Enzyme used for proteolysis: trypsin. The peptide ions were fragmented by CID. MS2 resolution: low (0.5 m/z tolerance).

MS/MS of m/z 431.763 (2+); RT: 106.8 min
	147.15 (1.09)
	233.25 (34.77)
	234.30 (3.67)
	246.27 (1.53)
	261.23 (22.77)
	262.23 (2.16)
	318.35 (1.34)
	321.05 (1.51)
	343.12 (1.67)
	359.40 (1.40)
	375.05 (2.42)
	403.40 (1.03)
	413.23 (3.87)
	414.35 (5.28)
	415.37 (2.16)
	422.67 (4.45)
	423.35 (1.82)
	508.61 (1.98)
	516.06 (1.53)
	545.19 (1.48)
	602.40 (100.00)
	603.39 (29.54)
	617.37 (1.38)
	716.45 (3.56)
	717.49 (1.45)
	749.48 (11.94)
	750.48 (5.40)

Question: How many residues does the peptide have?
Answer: A total of 7 residues.

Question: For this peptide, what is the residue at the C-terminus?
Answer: That is lysine (K).

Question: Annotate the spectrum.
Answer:
147.15 y1 +K
246.27 y2 +V
602.40 y5 +GWI
749.48 y6 +F
261.23 b2 +LF
617.37 b5 +GWI
716.45 b6 +V
233.25 a2
422.67 prec-H2O²⁺
603.39 y5+i
717.49 b6+i
750.48 y6+i

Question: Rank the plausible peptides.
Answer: LFGWIVK
Confidence: 0.99
Other contenders: none

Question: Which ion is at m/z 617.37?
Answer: The signal at m/z 617.37 is annotated b5: the first 5 residues (LFGWI), charge 1+.

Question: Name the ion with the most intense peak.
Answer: The peak at m/z 602.40 belongs to y5, i.e. the last 5 residues (GWIVK), charge 1+.

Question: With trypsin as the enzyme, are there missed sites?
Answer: Missed sites: 0.